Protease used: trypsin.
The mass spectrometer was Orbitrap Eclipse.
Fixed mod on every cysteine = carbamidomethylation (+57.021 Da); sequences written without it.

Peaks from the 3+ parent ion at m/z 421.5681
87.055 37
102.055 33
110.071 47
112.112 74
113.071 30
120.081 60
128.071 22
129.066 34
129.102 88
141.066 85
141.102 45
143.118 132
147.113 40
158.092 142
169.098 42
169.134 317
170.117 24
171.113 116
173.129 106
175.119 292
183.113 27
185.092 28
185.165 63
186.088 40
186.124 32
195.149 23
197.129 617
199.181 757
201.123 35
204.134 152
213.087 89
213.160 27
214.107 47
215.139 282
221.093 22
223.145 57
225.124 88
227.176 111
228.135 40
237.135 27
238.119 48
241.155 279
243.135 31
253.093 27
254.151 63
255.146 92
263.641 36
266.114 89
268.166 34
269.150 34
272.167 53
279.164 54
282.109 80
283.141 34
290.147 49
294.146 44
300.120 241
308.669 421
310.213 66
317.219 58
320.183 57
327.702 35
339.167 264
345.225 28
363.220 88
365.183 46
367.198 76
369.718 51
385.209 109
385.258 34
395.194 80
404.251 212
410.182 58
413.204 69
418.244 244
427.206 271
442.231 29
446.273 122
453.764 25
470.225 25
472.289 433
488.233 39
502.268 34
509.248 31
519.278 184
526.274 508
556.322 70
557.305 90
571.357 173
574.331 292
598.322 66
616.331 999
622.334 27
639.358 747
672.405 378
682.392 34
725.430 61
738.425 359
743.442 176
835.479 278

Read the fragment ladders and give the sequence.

The precursor has m/z 421.5681 and charge 3+, which gives a neutral mass of 1261.682 Da.

y ions, from the C-terminus, starting at water plus a proton (19.018):
y1 175.119: +156.101 = R
y2 290.147: +115.028 = D
y3 427.206: +137.059 = H
y4 526.274: +99.068 = V
y5 639.358: +113.084 = L/I
y6 738.425: +99.067 = V
y7 835.479: +97.054 = P
From the last y ion to the whole peptide (MH+): 427.21 = a stretch that the mass alone does not identify

Partial sequence: [427.21 Da]PVLVHDR. Any L could be I.

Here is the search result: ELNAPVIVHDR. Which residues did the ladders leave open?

427.21: ELNA, 427.207 by calculation
The peptide's calculated mass is 1261.678 Da.

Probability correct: 0.99
Peak assignments: [(87.055, "imm N"), (102.055, "a(1)"), (110.071, "imm H"), (158.092, "y(1)-NH3"), (175.119, "y(1)"), (214.107, "y(3)^2+"), (215.139, "a(2)"), (225.124, "b(2)-H2O"), (243.135, "b(2)"), (263.641, "y(4)^2+"), (268.166, "internal-APV"), (283.141, "internal-NAP"), (290.147, "y(2)"), (310.213, "internal-PVI"), (320.183, "y(5)^2+"), (339.167, "b(3)-H2O"), (369.718, "y(6)^2+"), (410.182, "y(3)-NH3"), (418.244, "y(7)^2+"), (427.206, "y(3)"), (453.764, "y(8)^2+"), (502.268, "y(9)-NH3^2+"), (509.248, "y(4)-NH3"), (526.274, "y(4)"), (622.334, "y(5)-NH3"), (639.358, "y(5)"), (738.425, "y(6)"), (835.479, "y(7)")]